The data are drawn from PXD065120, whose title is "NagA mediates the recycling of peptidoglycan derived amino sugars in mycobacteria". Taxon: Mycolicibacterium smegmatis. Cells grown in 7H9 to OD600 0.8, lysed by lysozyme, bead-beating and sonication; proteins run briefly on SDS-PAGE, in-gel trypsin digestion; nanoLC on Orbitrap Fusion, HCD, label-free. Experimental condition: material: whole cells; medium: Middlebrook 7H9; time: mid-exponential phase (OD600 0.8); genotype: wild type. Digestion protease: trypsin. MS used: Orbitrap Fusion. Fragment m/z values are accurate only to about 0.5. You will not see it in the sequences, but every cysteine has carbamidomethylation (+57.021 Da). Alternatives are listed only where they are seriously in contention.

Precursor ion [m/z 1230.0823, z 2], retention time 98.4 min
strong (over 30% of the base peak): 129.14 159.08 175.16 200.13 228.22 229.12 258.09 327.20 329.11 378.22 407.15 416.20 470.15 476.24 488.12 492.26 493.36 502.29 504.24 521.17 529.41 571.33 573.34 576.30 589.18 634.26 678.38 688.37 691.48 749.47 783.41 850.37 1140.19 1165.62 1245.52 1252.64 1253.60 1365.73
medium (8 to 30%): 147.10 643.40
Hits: {"AWSDDIVVLTNGPDGLDDAQTEK": "90%"}
Modified residues: none
Error: +0.0 ppm
Cleavages seen: 6 of 22
Protein's organism: Mycolicibacterium smegmatis
Measured neutral mass: 2458.150 Da
Order not fixed by the main ion series: A1-W2, S3-I6, V7-N11, G12-D17, A19-E22
Fragment annotation: 129.14 -> y1-18, 147.10 -> y1, 159.08 -> immonium W, 258.09 -> b2, 327.20 -> b3-18, 576.30 -> y5, 688.37 -> b6, 691.48 -> y6, 1245.52 -> y12